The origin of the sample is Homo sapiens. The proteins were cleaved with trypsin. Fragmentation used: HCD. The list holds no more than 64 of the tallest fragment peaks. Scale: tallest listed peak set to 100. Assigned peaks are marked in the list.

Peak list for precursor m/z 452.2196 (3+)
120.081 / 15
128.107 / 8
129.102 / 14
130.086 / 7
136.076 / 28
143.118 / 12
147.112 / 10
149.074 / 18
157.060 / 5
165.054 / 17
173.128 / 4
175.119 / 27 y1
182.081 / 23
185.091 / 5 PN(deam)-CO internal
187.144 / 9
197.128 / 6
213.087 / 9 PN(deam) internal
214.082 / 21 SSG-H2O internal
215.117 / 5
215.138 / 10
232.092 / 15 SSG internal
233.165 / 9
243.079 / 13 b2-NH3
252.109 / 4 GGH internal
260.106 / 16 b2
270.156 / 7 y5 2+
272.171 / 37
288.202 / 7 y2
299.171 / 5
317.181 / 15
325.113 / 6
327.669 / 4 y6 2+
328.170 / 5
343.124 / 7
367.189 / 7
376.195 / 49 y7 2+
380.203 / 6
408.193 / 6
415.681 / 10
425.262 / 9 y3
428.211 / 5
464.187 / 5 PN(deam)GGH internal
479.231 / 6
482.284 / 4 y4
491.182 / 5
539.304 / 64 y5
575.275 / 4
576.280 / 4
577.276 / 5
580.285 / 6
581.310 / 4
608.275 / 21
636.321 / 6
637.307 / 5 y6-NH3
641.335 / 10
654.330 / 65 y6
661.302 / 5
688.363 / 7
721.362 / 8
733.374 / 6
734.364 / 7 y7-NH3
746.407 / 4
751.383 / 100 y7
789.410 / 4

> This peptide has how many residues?
13 residues long.

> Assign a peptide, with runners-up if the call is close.
#1 MQSSGIPN(deam)GGHIR 99%

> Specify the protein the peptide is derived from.
E3 ubiquitin-protein ligase UBR4 (UBR4, Q5T4S7), residues 2741 to 2753.

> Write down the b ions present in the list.
b2.